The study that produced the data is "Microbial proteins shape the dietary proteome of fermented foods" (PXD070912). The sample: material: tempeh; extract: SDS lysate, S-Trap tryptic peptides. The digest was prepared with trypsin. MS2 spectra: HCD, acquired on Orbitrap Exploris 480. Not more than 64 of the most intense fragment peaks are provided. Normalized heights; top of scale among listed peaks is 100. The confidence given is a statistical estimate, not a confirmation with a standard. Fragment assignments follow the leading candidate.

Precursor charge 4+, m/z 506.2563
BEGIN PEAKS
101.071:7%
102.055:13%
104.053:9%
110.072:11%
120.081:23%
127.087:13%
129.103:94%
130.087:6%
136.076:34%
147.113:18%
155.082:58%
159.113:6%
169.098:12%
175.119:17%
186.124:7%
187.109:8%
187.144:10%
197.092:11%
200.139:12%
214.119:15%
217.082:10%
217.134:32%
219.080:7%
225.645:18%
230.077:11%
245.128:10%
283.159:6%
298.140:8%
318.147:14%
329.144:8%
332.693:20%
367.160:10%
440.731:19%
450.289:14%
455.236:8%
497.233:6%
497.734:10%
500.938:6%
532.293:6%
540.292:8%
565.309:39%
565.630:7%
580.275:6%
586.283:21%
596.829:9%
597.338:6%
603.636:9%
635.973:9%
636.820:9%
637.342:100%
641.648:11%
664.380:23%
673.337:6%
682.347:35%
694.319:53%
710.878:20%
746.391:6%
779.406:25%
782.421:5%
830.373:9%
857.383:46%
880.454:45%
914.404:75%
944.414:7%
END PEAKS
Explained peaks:
175.119 → y1+ +R
225.645 → y3++ +FK
565.309 → y4+ +D
283.159 → y4++
664.380 → y5+ +V
332.693 → y5++
779.406 → y6+ +D
880.454 → y7+ +T
440.731 → y7++
682.347 → y12++
455.236 → y12+++
746.391 → y13++ +K
603.636 → y16+++ +DMA
641.648 → y17+++ +N
214.119 → b2+ +VN
329.144 → b3+ +D
217.134 → y3-NH3++
673.337 → y12-H2O++
197.092 → b2-NH3+
186.124 → a2+
298.140 → internal-PEA
102.055 → E immonium
104.053 → M immonium
120.081 → F immonium
Rank 1: VNDMAKPEASVTDVDFKR
Estimated confidence: 0.99
Competing matches: none in contention
Chemical formula: C86H140N24O30S
Theoretical neutral mass: 2020.9888 Da
Error: +3.6 ppm
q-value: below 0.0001
Observed mass: 2020.996 Da